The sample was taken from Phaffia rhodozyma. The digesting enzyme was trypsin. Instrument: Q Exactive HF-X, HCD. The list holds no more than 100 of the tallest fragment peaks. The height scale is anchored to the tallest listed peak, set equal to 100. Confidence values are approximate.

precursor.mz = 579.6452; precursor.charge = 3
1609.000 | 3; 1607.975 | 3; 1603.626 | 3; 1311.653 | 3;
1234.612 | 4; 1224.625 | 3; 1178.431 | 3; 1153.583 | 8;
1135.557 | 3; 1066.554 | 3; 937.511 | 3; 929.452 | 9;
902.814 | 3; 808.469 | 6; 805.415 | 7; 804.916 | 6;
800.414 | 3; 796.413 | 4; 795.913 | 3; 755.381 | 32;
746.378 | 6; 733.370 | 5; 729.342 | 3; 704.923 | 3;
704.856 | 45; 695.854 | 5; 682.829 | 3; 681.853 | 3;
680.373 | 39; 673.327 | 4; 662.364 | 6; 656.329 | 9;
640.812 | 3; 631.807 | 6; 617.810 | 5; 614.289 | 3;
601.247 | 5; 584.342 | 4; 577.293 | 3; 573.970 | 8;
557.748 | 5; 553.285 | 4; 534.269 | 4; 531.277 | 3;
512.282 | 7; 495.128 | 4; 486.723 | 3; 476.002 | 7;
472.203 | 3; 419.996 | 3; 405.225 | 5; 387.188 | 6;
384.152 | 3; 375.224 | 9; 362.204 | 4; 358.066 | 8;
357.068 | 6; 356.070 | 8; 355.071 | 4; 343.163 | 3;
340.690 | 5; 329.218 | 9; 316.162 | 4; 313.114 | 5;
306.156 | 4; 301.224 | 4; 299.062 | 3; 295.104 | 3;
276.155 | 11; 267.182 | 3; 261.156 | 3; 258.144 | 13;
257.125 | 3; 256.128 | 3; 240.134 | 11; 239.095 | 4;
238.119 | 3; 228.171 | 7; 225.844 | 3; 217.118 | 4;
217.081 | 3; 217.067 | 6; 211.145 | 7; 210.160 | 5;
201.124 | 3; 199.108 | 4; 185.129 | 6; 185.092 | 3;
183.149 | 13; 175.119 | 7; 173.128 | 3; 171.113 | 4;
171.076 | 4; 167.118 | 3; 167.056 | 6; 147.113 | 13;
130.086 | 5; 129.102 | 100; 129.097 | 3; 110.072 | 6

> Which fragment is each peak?
147.113: y1 +K; 276.155: y2 +E; 375.224: y3 +V; 512.282: y4 +H; 680.373: y6 +PA; 340.690: y6 2+; 808.469: y7 +K; 937.511: y8 +E; 1066.554: y9 +E; 1153.583: y10 +S; 577.293: y10 2+; 1224.625: y11 +A; 1311.653: y12 +S; 656.329: y12 2+; 704.856: y13 2+ +P; 755.381: y14 2+ +T; 804.916: y15 2+ +V; 228.171: b2 +KV; 329.218: b3 +T; 584.342: b6 +PSA; 800.414: b8 +SE; 929.452: b9 +E; 681.853: b13 2+; 795.913: b15 2+ +VE; 129.102: y1-H2O; 130.086: y1-NH3; 258.144: y2-H2O; 662.364: y6-H2O; 695.854: y13-H2O 2+; 746.378: y14-H2O 2+; 210.160: b2-H2O; 211.145: b2-NH3; 301.224: a3; 573.970: parent-NH3 3+; 171.113: int TP-CO; 173.128: int VT-CO; 185.092: int PS; 199.108: int TP; 201.124: int VT; 217.081: int SE; 238.119: int PSA-H2O; 256.128: int PSA; 306.156: int PAH; 343.163: int PSAS; 387.188: int EEK; 405.225: int PAHV; 472.203: int PSASE; 534.269: int PAHVE; 601.247: int PSASEE; 110.072: immonium H; 796.413: b15 2+ isotope; 805.415: y15 2+ isotope

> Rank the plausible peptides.
KVTPSASEEKPAHVEK (99%)

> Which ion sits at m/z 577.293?
The peak at m/z 577.293 is the ion y10 2+, which here means the last 10 residues (SEEKPAHVEK), charge 2+.

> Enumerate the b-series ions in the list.
b2, b3, b6, b8, b9, b13 and b15.

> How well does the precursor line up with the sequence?
By calculation the m/z is 579.6441, which means an error of +1.9 ppm.